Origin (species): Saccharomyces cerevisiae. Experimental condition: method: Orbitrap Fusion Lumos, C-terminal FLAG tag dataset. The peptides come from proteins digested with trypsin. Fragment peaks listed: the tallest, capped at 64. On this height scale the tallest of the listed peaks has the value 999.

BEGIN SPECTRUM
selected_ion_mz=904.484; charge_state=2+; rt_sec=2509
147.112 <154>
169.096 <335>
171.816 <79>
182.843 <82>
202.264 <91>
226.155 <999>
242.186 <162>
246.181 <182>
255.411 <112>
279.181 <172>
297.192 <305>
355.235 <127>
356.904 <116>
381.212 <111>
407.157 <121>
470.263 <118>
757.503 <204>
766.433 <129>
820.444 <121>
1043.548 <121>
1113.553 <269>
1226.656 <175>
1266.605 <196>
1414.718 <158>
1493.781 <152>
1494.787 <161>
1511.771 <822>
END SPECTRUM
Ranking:
1) APKPSTLANYYENLVK, 0.99
Calculated monoisotopic mass: 1806.9516 Da | Backbone bonds with an ion: 7 of 15 | Source protein: Eukaryotic translation initiation factor 3 subunit A (RPG1, P38249) | Taxon: Saccharomyces cerevisiae
Fragment annotation: y1 = 147.112, b2 = 169.096, int(PK) = 226.155, y2 = 246.181, b3-H2O = 279.181, b3 = 297.192, int(YEN) = 407.157, int(PSTLA) = 470.263, b10 = 1043.548, y9 = 1113.553, y12 = 1414.718, y13 = 1511.771